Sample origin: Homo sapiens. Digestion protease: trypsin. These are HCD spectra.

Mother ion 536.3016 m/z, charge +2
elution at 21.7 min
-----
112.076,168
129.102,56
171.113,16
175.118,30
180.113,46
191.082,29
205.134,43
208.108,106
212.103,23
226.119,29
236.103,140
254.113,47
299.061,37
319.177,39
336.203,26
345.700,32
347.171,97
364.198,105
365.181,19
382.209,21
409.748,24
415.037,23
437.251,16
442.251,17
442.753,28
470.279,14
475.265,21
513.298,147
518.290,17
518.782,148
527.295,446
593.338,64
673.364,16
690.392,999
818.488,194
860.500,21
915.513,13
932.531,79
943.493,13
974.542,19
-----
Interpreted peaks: y1 +R (175.118); y3 +YV (437.251); y5 +GV (593.338); y6 +P (690.392); y6++ (345.700); y7 +K (818.488); y7++ (409.748); y8 +N (932.531); b2 +[Acetyl]-PN (254.113); b3 +K (382.209); y6-NH3 (673.364); y8-NH3 (915.513); b2-H2O (236.103); b3-H2O (364.198); b3-NH3 (365.181); a1 (112.076); a2 (226.119); parent-H2O++ (527.295)
Potential peptides: {"[Acetyl]-PNKPGVYVR": "confident, 99%"}
Molecular formula: C49H78N14O13
Monoisotopic mass: 1070.5873 Da
Cleavages seen: 6 of 8
From protein: Plasminogen (PLG, P00747)
Position in protein: 787-795
Species: Homo sapiens
Neutral mass: 1070.589 Da
Stretches of unproven order: G5-V6, Y7-V8